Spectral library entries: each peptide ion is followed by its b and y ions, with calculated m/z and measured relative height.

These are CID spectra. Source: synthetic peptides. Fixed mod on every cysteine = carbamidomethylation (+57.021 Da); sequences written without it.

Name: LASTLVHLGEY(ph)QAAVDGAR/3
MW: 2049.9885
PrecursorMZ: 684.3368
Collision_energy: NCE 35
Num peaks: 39
246.1561 2 y2
272.1605 2 b3
294.6586 5 y6++
303.1775 11 y3
373.2082 2 b4
394.2065 3 y8++
418.2045 26 y4
446.7662 1 b9++
486.2922 7 b5
511.2875 4 b10++
515.7213 3 y9++
517.2729 42 y5
580.2426 14 y10++
585.3607 5 b6
588.3100 90 y6
608.7534 11 y11++
632.8023 13 b11++
659.3471 34 y7
665.2953 13 y12++
696.8316 30 b12++
722.4196 6 b7
732.3502 100 b13++
733.8248 20 y13++
767.8687 51 b14++
783.3590 28 y14++
787.4057 8 y8
817.4029 31 b15++
835.5036 7 b8
839.9011 7 y15++
874.9164 38 b16++
890.4249 8 y16++
892.5251 9 b9
903.4271 7 b17++
933.9409 66 y17++
938.9457 5 b18++
969.4595 8 y18++
1021.5677 6 b10
1030.4353 2 y9
1264.5973 2 b11

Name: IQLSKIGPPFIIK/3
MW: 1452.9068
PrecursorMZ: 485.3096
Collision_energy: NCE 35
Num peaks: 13
242.1499 11 b2
355.2340 2 b3
357.7311 2 y6++
442.2660 4 b4
506.8313 2 y9++
550.3474 6 y10++
597.8659 2 b11++
606.8893 100 y11++
617.4021 1 y5
670.9186 14 y12++
714.4549 3 y6
771.4763 4 y7
884.5604 2 y8

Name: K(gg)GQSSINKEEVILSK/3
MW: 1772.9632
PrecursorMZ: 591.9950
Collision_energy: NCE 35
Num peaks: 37
234.1448 37 y2
258.1323 6 b4++
280.1943 1 y5++
300.1666 19 b2
347.2289 40 y3
358.1903 3 b6++
409.2369 3 y7++
415.2118 2 b7++
428.2252 22 b3
460.3130 36 y4
473.2844 38 y8++
479.2592 10 b8++
515.2573 33 b4
530.3058 69 y9++
543.7805 45 b9++
559.3813 67 y5
586.8479 30 y10++
602.2892 19 b5
608.3018 18 b10++
630.3639 26 y11++
657.8361 61 b11++
673.8799 100 y12++
688.4240 83 y6
714.3781 60 b12++
715.3734 56 b6
737.9092 53 y13++
766.4199 74 y14++
770.9201 63 b13++
814.4361 31 b14++
817.4666 97 y7
829.4163 35 b7
945.5615 23 y8
957.5112 10 b8
1059.6045 13 y9
1086.5538 4 b9
1172.6885 2 y10
1314.6648 2 b11

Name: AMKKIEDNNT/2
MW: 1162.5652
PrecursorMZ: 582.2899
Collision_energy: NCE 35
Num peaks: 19
234.1084 2 y2
331.1798 7 b3
348.1514 7 y3
408.7178 1 b7++
417.2036 4 y7++
459.2748 10 b4
463.1783 6 y4
465.7393 10 b8++
481.2511 4 y8++
522.7607 100 b9++
546.7713 15 y9++
592.2209 1 y5
701.4014 17 b6
705.3050 6 y6
816.4284 27 b7
833.4000 17 y7
930.4713 5 b8
961.4949 9 y8
1044.5143 4 b9

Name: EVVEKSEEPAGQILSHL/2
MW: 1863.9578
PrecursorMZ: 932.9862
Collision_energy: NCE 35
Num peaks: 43
269.1608 3 y2
328.1867 3 b3
356.1928 20 y3
419.7427 1 y8++
457.2293 9 b4
465.7244 2 b8++
468.2691 3 y9++
469.2769 10 y4
514.2507 2 b9++
532.7904 2 y10++
549.7693 3 b10++
578.2800 2 b11++
582.3610 16 y5
585.3243 16 b5
597.3117 2 y11++
642.3093 5 b12++
672.3563 14 b6
698.8514 6 b13++
704.8752 43 y13++
710.4196 6 y6
755.3934 6 b14++
767.4410 27 y7
769.3965 26 y14++
798.9094 1 b15++
801.3989 51 b7
818.9307 58 y15++
838.4781 12 y8
867.4388 74 b16++
868.4649 31 y16++
935.5309 9 y9
1027.4943 3 b9
1064.5735 39 y10
1098.5314 10 b10
1155.5529 5 b11
1193.6161 27 y11
1280.6481 100 y12
1283.6113 10 b12
1396.6954 15 b13
1408.7430 18 y13
1509.7795 20 b14
1537.7856 8 y14
1596.8115 13 b15
1636.8541 4 y15

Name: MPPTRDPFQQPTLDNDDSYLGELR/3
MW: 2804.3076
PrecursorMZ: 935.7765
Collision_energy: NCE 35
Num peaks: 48
288.2030 8 y2
326.1533 1 b3
427.2010 3 b4
471.7287 1 b8++
474.2671 15 y4
476.7404 1 y8++
534.2538 9 y9++
535.7581 4 b9++
583.3021 5 b5
587.3511 14 y5
591.2753 11 y10++
599.7873 33 b10++
648.7888 4 y11++
698.3290 29 b6
705.3308 2 y12++
750.4145 12 y6
755.8546 22 y13++
795.3818 15 b7
804.3810 100 y14++
812.8931 12 b14++
837.4465 16 y7
868.4103 18 y15++
869.9145 16 b15++
927.4280 12 b16++
942.4502 4 b8
952.4734 16 y8
984.9415 11 b17++
1005.9738 2 y17++
1028.4575 5 b18++
1054.5001 29 y18++
1067.5004 15 y9
1070.5088 48 b9
1109.9891 4 b19++
1112.0137 6 y19++
1166.5311 9 b20++
1181.5433 25 y10
1190.0642 5 y20++
1198.5674 48 b10
1259.5632 16 b22++
1289.1144 22 y22++
1296.5702 31 y11
1316.1052 3 b23++
1337.6409 14 y23++
1396.6678 2 b12
1409.6543 8 y12
1510.7020 5 y13
1607.7548 25 y14
1735.8134 1 y15

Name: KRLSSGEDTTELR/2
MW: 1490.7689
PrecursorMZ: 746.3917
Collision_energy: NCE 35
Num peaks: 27
285.2033 4 b2
288.2030 44 y2
398.2874 2 b3
417.2456 2 y3
437.2249 2 b8++
485.3195 2 b4
487.7487 3 b9++
518.2933 3 y4
538.2725 2 b10++
572.3515 4 b5
602.7938 9 b11++
604.2937 2 y11++
619.3409 100 y5
629.3729 3 b6
659.3359 8 b12++
682.3442 29 y12++
734.3679 15 y6
758.4155 15 b7
873.4424 98 b8
920.4319 7 y8
974.4902 2 b9
1007.4640 5 y9
1075.5378 2 b10
1094.4960 11 y10
1204.5804 69 b11
1207.5801 26 y11
1317.6644 12 b12

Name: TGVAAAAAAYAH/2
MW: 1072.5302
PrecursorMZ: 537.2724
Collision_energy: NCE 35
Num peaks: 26
156.0768 15 y1
159.0764 3 b2
227.1139 9 y2
258.1448 22 b3
302.1479 2 y6++
329.1819 19 b4
337.6665 4 y7++
373.1850 5 y8++
390.1772 57 y3
400.2191 43 b5
408.7036 6 y9++
458.2378 20 y10++
461.2143 54 y4
471.2562 66 b6
486.7485 15 y11++
532.2514 10 y5
542.2933 7 b7
603.2885 98 y6
613.3304 53 b8
674.3256 100 y7
684.3675 46 b9
745.3628 55 y8
816.3999 79 y9
847.4308 12 b10
915.4683 4 y10
918.4680 20 b11